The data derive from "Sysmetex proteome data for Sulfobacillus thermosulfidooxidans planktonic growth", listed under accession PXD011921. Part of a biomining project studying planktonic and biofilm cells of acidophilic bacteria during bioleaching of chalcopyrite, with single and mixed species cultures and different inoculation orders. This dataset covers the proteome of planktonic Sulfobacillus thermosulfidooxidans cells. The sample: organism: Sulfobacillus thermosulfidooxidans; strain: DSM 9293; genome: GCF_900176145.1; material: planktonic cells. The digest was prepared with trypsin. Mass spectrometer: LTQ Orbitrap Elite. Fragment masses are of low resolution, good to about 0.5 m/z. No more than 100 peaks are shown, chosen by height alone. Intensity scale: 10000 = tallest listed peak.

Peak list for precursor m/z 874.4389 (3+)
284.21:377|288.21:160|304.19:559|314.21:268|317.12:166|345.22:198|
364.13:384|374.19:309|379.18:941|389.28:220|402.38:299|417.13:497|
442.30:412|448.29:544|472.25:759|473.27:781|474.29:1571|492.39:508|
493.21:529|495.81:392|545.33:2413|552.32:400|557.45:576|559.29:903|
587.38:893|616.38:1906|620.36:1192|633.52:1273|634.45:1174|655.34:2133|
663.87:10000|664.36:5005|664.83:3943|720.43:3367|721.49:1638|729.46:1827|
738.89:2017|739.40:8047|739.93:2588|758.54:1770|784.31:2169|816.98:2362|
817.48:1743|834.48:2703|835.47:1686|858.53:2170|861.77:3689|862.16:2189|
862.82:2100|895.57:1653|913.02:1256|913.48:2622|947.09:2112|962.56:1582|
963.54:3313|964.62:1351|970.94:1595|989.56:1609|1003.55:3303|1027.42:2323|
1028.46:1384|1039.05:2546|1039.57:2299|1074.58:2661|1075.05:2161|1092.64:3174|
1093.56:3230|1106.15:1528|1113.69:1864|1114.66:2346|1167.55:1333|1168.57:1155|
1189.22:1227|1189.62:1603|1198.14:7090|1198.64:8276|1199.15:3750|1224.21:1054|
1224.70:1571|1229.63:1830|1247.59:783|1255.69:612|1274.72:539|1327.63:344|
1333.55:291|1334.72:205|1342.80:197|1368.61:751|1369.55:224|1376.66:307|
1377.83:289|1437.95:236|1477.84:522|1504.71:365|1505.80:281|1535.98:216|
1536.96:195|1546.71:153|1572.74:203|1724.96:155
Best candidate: LEAILAAGDGHQAEQQMEIAADALR (99%)
Modified residues: none
Chemical formula: C110H181N33O39S
Mass error: +1.3 ppm
Intensity explained: 28%
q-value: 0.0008
Precursor neutral mass: 2620.295 Da
Stretches of unproven order: L1-A3, I4-A7, D9-A13, D22-A23
Peak labels:
mz,ion
288.21,y2
314.21,b3
474.29,y4
545.33,y5
559.29,y10(2+)
616.38,y6
664.36,b7-H2O
729.46,y7
739.40,b8
816.98,b16(2+)
858.53,y8
947.09,b18(2+)
970.94,y18(2+)
989.56,y9
1003.55,b19(2+)
1039.05,b20(2+)
1074.58,b21(2+)
1167.55,b23(2+)
1224.21,b24(2+)
1229.63,b13-H2O
1247.59,b13
1376.66,b14
1377.83,b14 13C
1504.71,b15
1505.80,b15 13C